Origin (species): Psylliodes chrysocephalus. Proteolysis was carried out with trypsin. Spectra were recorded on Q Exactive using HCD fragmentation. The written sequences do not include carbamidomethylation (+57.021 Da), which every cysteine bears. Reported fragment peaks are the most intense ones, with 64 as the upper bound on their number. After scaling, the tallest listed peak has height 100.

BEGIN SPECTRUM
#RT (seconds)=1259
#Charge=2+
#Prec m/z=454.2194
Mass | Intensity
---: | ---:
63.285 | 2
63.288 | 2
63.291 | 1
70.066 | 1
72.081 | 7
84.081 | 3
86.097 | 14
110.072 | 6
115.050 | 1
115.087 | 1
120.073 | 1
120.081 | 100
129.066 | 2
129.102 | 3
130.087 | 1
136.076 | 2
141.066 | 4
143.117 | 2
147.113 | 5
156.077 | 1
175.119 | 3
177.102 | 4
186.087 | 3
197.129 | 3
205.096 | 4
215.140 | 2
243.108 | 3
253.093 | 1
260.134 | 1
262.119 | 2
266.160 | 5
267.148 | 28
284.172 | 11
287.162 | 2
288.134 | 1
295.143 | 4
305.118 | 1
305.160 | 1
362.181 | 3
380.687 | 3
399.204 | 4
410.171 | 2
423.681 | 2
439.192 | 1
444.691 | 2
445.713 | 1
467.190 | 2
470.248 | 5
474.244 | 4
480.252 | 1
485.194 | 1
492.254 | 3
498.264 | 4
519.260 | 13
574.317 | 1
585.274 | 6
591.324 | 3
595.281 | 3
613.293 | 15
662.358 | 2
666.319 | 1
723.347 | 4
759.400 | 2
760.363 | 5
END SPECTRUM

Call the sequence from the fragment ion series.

The precursor sits at m/z 454.2194 with charge 2+, so the neutral mass is 906.424 Da.

y ions in order from the C-terminus, measured from water plus a proton (19.018):
y1 147.113: +128.095 = K
y2 284.172: +137.059 = H
y3 399.204: +115.032 = D
y4 498.264: +99.060 = V
y5 613.293: +115.029 = D
y6 760.363: +147.070 = F
Beyond the last y ion, up to the whole peptide (MH+): 147.07 = F

b series, N-terminal residue first, counted from a proton (1.007):
b2 295.143: +294.136 = tentatively F + F
b3 410.171: +115.028 = D

Assigned peptide FFDVDHK, theoretical mass 906.424 Da.

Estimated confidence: 0.99
Annotation:
imm. F	120.081
a_2	267.148
y_5	613.293
y_2	284.172
imm. V	72.081
imm. H	110.072
y_6	760.363
y_2-H2O	266.160
y_1	147.113
y_3	399.204
y_4	498.264
b_2	295.143
y_1-H2O	129.102
y_5-H2O	595.281
imm. K-NH3	84.081
y_6++	380.687
internal DVDH	467.190
b_3	410.171
internal DH	253.093
y_1-NH3	130.087
y_4-H2O	480.252
precursor-NH3++	445.713